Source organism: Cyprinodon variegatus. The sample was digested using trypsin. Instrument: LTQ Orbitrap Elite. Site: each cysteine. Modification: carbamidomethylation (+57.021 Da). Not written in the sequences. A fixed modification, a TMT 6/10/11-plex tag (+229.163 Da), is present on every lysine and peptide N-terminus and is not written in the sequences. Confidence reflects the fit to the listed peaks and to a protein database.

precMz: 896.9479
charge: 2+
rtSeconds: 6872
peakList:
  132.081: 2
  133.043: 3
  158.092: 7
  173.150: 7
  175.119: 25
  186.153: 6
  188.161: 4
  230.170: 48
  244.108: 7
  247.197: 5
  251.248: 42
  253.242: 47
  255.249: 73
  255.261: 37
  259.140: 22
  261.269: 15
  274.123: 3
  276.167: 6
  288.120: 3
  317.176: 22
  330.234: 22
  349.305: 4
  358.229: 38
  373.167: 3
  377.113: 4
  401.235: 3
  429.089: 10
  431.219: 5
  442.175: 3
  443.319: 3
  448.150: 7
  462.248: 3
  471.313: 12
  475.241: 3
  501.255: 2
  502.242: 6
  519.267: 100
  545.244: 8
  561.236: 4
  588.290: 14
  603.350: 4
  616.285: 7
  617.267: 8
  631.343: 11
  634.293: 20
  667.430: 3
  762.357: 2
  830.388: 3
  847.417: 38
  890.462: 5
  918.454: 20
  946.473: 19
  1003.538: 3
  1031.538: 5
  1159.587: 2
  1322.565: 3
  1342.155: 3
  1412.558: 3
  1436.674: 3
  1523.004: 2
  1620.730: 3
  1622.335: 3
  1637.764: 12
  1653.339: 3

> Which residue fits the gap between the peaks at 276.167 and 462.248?
The spacing comes out at 186.081. That corresponds to tryptophan (W), residue mass 186.079.

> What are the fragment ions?
175.119 y1, 276.167 y2, 462.248 y3, 519.267 y4, 634.293 y5, 762.357 y6, 946.473 y8, 358.229 b1, 471.313 b2, 631.343 b3, 847.417 b5, 918.454 b6, 1031.538 b7, 1159.587 b8, 158.092 y1-NH3, 259.140 y2-NH3, 501.255 y4-H2O, 502.242 y4-NH3, 616.285 y5-H2O, 617.267 y5-NH3, 373.167 y6-NH3(2+), 830.388 b5-NH3, 330.234 a1, 443.319 a2, 603.350 a3, 890.462 a6, 1003.538 a7, 244.108 internal GW, 274.123 internal LC, 288.120 internal TDA, 377.113 internal CTD, 448.150 internal CTDA, 133.043 immonium C(cam), 230.170 intact tag

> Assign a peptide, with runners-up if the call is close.
- QLCTDALQN(deam)GWTR: high

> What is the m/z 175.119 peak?
The peak at m/z 175.119 belongs to y1, i.e. the last residue (R), charge 1+.